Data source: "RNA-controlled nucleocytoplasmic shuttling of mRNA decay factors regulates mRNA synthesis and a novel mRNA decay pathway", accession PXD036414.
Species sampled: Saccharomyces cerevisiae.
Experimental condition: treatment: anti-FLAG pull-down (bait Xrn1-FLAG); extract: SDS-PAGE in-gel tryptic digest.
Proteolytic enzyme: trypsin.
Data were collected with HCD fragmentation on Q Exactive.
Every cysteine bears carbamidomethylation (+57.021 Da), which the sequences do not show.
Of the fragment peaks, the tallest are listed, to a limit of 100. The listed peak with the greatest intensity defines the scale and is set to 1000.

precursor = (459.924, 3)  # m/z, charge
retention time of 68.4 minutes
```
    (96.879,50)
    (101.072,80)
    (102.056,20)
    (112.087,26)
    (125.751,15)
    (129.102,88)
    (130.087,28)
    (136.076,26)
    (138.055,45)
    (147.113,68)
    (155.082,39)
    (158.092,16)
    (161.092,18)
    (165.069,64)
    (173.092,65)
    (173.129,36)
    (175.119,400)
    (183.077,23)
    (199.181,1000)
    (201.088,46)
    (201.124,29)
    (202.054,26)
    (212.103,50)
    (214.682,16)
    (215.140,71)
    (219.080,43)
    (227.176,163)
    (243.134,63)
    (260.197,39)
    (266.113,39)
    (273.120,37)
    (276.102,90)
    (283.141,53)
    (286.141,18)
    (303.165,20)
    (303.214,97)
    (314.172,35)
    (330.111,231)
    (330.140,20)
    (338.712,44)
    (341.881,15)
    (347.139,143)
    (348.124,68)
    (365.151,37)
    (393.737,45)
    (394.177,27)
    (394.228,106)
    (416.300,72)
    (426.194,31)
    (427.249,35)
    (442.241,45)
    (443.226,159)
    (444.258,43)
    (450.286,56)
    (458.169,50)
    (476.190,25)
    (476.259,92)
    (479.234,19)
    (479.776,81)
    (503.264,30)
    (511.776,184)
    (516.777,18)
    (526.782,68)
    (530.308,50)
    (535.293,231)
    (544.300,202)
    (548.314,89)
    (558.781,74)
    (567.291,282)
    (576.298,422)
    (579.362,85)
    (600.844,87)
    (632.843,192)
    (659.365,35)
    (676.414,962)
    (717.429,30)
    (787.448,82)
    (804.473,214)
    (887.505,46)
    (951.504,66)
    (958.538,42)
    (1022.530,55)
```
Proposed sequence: LIEAM(+15.99)QPYLRK, near certain
Modifications: oxidation on M5 | Chemical formula: C62H104N16O17S | Explained intensity: 72% | Bonds covered: 10 of 10 | From protein: 5'-3' exoribonuclease 1 (XRN1, P22147) | Residues: 652-662 | Species: Saccharomyces cerevisiae | Measured neutral mass: 1376.750 Da
Peak annotations:
  101.07 Q immonium
  102.06 E immonium
  112.09 R-NH3 immonium
  129.10 y1-H2O+
  130.09 y1-NH3+
  136.08 Y immonium
  147.11 y1+
  173.09 int(EA-CO)
  183.08 int(EA-H2O)
  199.18 a2+
  201.09 int(EA)
  215.14 int(IE-CO)
  219.08 int(AM(+15.99))
  227.18 b2+
  243.13 int(IE)
  276.10 int(M(+15.99)Q)
  303.21 y2+
  314.17 int(IEA)
  330.11 int(EAM(+15.99)-H2O)
  338.71 y5++
  347.14 int(AM(+15.99)Q)
  348.12 int(EAM(+15.99))
  394.23 y6-NH3++
  416.30 y3+
  444.26 y7-CH4SO++
  476.26 y7++
  479.78 y8-CH4SO++
  503.26 y8-NH3++
  511.78 y8++
  530.31 int(PYLR)
  544.30 y9-CH4SO++
  567.29 y9-H2O++
  576.30 y9++
  579.36 y4+
  600.84 y10-CH4SO++
  632.84 y10++
  676.41 y5+
  787.45 y6-NH3+
  804.47 y6+
  887.51 y7-CH4SO+
  951.50 y7+